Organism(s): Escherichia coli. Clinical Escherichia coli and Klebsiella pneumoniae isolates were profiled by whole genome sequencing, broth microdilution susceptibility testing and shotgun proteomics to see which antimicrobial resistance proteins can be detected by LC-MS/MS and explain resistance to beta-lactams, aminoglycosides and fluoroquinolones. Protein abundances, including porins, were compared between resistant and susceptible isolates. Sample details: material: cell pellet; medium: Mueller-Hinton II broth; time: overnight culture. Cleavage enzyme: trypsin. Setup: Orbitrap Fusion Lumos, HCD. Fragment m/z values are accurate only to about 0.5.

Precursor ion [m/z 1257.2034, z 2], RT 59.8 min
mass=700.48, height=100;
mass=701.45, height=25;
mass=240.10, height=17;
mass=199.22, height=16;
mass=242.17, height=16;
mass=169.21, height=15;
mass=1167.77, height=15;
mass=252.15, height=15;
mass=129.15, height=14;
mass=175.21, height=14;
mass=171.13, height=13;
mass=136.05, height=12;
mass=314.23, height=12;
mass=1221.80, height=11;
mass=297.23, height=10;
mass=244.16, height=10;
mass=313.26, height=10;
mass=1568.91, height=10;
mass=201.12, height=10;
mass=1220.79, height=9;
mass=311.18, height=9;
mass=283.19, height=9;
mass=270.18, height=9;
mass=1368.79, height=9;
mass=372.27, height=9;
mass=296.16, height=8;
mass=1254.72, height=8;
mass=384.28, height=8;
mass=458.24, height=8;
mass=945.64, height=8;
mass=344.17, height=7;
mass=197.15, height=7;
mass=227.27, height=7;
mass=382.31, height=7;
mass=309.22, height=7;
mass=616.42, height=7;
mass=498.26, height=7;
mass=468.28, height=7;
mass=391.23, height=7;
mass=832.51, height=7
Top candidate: ILSFGADKISINSPALADPTLITR, probability 90%
Chemical formula: C113H189N29O35
Monoisotopic mass: 2512.3901 Da
Cleavages seen: 9 of 23
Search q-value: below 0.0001
Source protein: Imidazole glycerol phosphate synthase subunit HisF (hisF, P60665)
Protein positions: 92-115
Observed mass: 2512.392 Da
Residues whose order the peaks leave open: F4-K8, S10-I11, P14-D18, P19-T23
Fragment annotation:
y(1) 175.21
y(6) 700.48
y(11) 1167.77
y(12) 1254.72
y(13) 1368.79
y(15) 1568.91
b(2) 227.27
b(3) 314.23
b(8) 832.51
b(9) 945.64
y(3)-NH3 372.27
b(3)-H2O 296.16
b(3)-NH3 297.23
a(2) 199.22
y(6) isotope 701.45